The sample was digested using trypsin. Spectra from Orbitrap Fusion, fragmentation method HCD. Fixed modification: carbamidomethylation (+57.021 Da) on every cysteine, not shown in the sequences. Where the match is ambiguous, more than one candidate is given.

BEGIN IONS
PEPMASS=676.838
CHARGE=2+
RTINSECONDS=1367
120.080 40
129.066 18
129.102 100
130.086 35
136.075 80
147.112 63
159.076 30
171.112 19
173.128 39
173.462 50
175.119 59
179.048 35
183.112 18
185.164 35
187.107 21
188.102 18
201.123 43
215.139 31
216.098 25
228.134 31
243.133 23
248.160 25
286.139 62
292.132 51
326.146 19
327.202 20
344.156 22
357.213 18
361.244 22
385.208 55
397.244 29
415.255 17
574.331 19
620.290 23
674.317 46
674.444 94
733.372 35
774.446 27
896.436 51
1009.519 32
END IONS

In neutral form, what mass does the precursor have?
Mass (neutral) 1351.661 Da, computed as (m/z − 1.00728) × 2.

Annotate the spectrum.
y1-18 129.10
y1-17 130.09
imm(Y) 136.08
y1 147.11
a2 188.10
b2 216.10
y2 248.16
b3-18 326.15
b3 344.16
y5 620.29
y6 733.37
y7 896.44
y8 1009.52

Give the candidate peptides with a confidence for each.
NTQLYIQDETK 0.99

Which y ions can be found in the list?
y1, y2, y5, y6, y7 and y8.